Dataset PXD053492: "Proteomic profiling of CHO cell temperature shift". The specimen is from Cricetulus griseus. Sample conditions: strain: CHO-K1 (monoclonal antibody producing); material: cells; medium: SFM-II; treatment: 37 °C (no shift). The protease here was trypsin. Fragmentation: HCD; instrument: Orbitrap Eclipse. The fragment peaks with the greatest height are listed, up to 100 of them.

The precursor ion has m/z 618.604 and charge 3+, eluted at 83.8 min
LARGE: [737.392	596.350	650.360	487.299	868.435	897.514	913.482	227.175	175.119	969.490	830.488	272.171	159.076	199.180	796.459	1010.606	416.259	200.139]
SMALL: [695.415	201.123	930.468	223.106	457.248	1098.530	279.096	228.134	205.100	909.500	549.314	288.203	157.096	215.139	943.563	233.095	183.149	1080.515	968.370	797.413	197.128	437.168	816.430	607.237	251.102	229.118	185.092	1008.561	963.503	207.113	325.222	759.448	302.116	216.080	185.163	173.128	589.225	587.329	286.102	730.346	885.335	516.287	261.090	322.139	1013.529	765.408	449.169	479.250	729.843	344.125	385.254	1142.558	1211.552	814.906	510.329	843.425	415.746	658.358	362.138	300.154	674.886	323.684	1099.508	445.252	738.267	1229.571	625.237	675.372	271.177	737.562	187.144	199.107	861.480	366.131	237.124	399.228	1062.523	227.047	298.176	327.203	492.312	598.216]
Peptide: SAYDSTMETMSYAQIR
Confidence: 99%
Theoretical neutral mass: 1852.7971 Da; Share of listed intensity explained: 39%; Cleavages seen: 13 of 15; Precursor neutral mass: 1852.790 Da; Order not shown by the fragments: S1-A2, S5-T6
Peak annotations:
* 159.076 = b2+
* 175.119 = y1+
* 271.177 = y2-NH3+
* 288.203 = y2+
* 322.139 = b3+
* 344.125 = internal-TME-H2O
* 362.138 = internal-TME
* 366.131 = internal-YDS
* 399.228 = y3-NH3+
* 416.259 = y3+
* 437.168 = b4+
* 449.169 = internal-STME
* 487.299 = y4+
* 607.237 = b6-H2O+
* 625.237 = b6+
* 650.360 = y5+
* 737.392 = y6+
* 738.267 = b7-H2O+
* 868.435 = y7+
* 885.335 = b8+
* 968.370 = b9-H2O+
* 969.490 = y8+
* 1080.515 = y9-H2O+
* 1098.530 = y9+
* 1211.552 = y10-H2O+
* 1229.571 = y10+
Likely interfering peptide: ILITTVPPNLR, 2+, precursor 618.89. Ions: b2+ 227.175, y5+ 596.350, y6+ 695.415, y8+ 897.514, y9+ 1010.606